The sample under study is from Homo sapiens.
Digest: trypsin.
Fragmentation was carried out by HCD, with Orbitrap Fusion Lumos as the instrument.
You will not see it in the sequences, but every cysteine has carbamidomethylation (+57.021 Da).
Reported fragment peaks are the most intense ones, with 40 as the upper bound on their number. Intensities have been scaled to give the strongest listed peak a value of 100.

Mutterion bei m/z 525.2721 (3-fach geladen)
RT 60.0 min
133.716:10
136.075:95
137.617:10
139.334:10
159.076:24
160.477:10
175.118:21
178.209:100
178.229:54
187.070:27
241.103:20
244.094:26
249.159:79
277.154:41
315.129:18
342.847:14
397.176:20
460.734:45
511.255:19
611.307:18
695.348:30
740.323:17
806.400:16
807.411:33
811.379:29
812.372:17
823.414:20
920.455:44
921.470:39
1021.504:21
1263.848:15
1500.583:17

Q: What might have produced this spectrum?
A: YLYLTPQDYK[+114.0429]R
Confidence: 99%

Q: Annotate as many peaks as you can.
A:
175.118 y1
695.348 y4
920.455 y6
460.734 y6²⁺
1021.504 y7
511.255 y7²⁺
277.154 b2
249.159 a2
244.094 internal QD
136.075 imm. Y

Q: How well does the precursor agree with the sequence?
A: The calculated m/z is 525.2718, so the error is +0.5 ppm.

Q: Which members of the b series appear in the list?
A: b2.

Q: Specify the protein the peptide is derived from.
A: Acetyl-CoA carboxylase 1 (ACACA, Q13085), residues 1750 to 1760.

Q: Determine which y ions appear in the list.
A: y1, y4, y6 and y7.